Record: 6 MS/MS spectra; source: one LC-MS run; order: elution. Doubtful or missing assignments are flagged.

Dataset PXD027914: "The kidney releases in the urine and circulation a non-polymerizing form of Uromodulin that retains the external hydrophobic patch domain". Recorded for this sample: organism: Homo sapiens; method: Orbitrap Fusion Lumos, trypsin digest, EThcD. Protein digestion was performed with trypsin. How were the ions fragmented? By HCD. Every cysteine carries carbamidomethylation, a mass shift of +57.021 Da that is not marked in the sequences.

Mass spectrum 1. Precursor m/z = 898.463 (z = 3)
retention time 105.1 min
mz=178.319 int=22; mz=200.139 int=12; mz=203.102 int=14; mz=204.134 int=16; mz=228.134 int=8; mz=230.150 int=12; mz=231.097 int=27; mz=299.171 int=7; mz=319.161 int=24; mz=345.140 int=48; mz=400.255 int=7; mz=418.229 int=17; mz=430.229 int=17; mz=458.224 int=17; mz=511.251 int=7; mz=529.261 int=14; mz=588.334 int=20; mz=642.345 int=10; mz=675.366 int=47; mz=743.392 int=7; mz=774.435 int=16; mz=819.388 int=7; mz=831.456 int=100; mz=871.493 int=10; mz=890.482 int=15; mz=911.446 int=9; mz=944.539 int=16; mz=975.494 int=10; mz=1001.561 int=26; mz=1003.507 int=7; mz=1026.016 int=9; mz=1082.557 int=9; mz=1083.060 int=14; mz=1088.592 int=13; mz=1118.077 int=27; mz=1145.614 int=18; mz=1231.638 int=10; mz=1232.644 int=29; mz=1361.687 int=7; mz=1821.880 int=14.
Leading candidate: TENIALTKPESFESGSGIGVSGLVDGK at M+1 (firm)
Molecular formula: C116H190N30O43 | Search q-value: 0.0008
What each peak is:
m/z 200.14: internal NI-CO
m/z 203.10: a2
m/z 204.13: y2
m/z 228.13: internal NI
m/z 230.15: internal TK
m/z 231.10: b2
m/z 299.17: internal NIA
m/z 319.16: y3
m/z 345.14: b3
m/z 418.23: y4
m/z 430.23: a4
m/z 458.22: b4
m/z 511.25: b5-H2O
m/z 529.26: b5
m/z 588.33: y6
m/z 642.35: b6
m/z 675.37: y7
m/z 743.39: b7
m/z 774.44: y8
m/z 831.46: y9
m/z 871.49: b8
m/z 911.45: y19^2
m/z 944.54: y10
m/z 975.49: y20^2
m/z 1001.56: y11
m/z 1026.02: y21^2
m/z 1082.56: y22^2
m/z 1083.06: y22^2 isotope
m/z 1088.59: y12
m/z 1118.08: y23^2
m/z 1145.61: y13
m/z 1231.64: y25^2
m/z 1232.64: y14
m/z 1361.69: y15
m/z 1821.88: y19

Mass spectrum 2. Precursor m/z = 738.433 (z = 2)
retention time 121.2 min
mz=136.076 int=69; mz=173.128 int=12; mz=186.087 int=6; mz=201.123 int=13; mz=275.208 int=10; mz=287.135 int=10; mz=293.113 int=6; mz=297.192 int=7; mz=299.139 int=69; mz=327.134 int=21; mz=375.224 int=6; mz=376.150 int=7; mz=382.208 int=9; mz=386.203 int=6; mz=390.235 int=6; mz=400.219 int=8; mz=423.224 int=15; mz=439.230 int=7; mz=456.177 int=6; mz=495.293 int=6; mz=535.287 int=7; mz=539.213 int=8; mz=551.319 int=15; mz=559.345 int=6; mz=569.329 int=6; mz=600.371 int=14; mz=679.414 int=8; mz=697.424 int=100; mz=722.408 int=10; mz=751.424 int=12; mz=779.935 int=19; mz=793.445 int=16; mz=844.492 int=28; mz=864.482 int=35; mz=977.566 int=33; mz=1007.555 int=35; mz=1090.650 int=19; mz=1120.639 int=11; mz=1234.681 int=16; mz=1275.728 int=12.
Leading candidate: VTGQLLAAYALLDK (good)
Molecular formula: C68H114N16O20 | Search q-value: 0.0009
What each peak is:
m/z 136.08: immonium Y
m/z 173.13: a2
m/z 201.12: b2
m/z 287.14: internal TGQ
m/z 375.22: y3
m/z 386.20: b4
m/z 400.22: internal TGQL
m/z 559.35: y5
m/z 722.41: y6
m/z 793.45: y7
m/z 864.48: y8
m/z 977.57: y9
m/z 1090.65: y10
m/z 1275.73: y12

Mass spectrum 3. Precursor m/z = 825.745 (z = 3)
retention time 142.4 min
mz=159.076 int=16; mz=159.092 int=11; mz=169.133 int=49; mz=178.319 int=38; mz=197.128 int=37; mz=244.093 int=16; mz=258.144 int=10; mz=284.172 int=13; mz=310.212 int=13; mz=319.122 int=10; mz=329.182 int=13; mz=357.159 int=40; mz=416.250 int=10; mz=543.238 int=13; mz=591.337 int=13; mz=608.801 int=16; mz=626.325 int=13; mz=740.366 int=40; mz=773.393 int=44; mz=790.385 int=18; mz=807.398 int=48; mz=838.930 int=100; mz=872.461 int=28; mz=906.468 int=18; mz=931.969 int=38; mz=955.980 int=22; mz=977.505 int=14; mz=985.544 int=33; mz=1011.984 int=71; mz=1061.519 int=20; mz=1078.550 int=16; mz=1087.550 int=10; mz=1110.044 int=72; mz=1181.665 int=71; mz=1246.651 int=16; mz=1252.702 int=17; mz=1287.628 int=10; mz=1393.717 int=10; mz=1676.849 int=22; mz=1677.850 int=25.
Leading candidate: ADGLYNNNCSLAPVLVFLNDHK at M+1 (good)
Molecular formula: C109H168N30O34S | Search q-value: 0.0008
What each peak is:
m/z 159.08: a2
m/z 244.09: b3
m/z 284.17: y2
m/z 310.21: internal PVL
m/z 591.34: y10^2
m/z 626.33: y5
m/z 773.39: y6
m/z 872.46: y7
m/z 985.54: y8
m/z 1181.67: y10
m/z 1252.70: y11

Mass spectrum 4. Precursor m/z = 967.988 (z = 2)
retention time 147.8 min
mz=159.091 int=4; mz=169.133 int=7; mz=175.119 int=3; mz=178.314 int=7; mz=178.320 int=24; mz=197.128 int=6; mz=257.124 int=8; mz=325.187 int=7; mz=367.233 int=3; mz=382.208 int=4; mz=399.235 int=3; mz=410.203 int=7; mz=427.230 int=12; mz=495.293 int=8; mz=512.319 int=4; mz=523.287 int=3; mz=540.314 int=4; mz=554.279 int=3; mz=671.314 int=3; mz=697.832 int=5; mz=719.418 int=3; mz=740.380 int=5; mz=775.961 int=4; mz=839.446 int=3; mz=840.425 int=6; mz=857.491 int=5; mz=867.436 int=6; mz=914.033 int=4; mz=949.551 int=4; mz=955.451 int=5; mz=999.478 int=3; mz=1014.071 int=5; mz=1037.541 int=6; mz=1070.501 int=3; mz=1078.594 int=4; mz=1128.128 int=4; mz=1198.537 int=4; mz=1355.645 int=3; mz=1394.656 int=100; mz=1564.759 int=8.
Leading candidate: AGQLGIPVQDDFEEFLR at M+1 (firm)
Molecular formula: C87H132N22O28 | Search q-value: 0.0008
What each peak is:
m/z 169.13: internal PV-CO
m/z 175.12: y1
m/z 197.13: internal PV
m/z 257.12: b3
m/z 325.19: internal PVQ
m/z 367.23: internal GIPV
m/z 399.24: a5
m/z 410.20: b5-NH3
m/z 427.23: b5
m/z 512.32: a6
m/z 523.29: b6-NH3
m/z 540.31: b6
m/z 697.83: y11^2
m/z 840.43: y6
m/z 955.45: y7
m/z 1198.54: y9
m/z 1394.66: y11
m/z 1564.76: y13

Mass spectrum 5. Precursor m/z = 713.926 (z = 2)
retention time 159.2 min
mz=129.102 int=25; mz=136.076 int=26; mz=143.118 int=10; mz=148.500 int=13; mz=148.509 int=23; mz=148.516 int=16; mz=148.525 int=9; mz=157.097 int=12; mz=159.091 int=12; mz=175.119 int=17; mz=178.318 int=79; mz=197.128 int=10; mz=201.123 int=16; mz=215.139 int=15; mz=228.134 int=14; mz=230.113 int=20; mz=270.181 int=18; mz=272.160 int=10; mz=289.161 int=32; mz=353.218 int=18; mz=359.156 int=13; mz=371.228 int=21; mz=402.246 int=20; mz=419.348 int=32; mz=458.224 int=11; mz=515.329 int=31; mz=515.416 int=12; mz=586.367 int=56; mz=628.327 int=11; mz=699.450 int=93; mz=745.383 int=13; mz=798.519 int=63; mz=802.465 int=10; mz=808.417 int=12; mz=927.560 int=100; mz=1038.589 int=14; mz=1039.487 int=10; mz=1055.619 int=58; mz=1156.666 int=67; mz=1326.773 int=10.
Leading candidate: VGITQEVLALLGGR at M+1 (tentative) / VGITQEVLAILGGR at M+1 (tentative)
What each peak is, taking the likeliest candidate:
m/z 129.10: a2
m/z 157.10: b2
m/z 175.12: y1
m/z 197.13: internal IT-H2O
m/z 215.14: internal IT
m/z 228.13: internal LGG
m/z 230.11: internal TQ
m/z 270.18: b3
m/z 272.16: internal GIT
m/z 289.16: y3
m/z 353.22: b4-H2O
m/z 359.16: internal TQE
m/z 371.23: b4
m/z 402.25: y4
m/z 458.22: internal TQEV
m/z 515.33: y5
m/z 586.37: y6
m/z 628.33: b6
m/z 699.45: y7
m/z 798.52: y8
m/z 927.56: y9
m/z 1038.59: y10-NH3
m/z 1055.62: y10
m/z 1156.67: y11
m/z 1326.77: y13

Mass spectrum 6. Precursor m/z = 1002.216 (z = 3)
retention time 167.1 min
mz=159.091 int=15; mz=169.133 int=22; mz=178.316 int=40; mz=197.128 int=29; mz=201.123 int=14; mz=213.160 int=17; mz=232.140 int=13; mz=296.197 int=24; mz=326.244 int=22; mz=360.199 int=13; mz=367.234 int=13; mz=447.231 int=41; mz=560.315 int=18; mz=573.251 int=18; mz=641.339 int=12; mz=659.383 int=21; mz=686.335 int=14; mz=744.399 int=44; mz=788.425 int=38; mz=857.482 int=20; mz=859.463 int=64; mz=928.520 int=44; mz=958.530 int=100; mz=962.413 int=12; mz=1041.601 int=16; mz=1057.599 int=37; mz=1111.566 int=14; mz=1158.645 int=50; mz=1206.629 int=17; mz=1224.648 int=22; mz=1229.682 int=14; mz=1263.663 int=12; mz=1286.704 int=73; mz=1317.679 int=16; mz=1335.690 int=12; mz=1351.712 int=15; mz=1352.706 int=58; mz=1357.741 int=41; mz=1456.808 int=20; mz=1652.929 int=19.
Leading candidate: VLLVAN[+0.9840]GDDVNIGAPVVAGATVVAEVISQGR (fair) / VLLVANGDDVN[+0.9840]IGAPVVAGATVVAEVISQGR (speculative)
What each peak is, taking the likeliest candidate:
m/z 169.13: internal PV-CO
m/z 197.13: internal PV
m/z 201.12: internal TV
m/z 213.16: b2
m/z 232.14: y2
m/z 296.20: internal PVV
m/z 326.24: b3
m/z 360.20: y3
m/z 367.23: internal APVV
m/z 447.23: y4
m/z 560.32: y5
m/z 659.38: y6
m/z 788.43: y7
m/z 859.46: y8
m/z 958.53: y9
m/z 1057.60: y10
m/z 1111.57: b11
m/z 1158.65: y11
m/z 1206.63: b12-H2O
m/z 1224.65: b12
m/z 1229.68: y12
m/z 1263.66: b13-H2O
m/z 1286.70: y13
m/z 1335.69: b14-NH3
m/z 1352.71: b14
m/z 1357.74: y14
m/z 1456.81: y15
m/z 1652.93: y17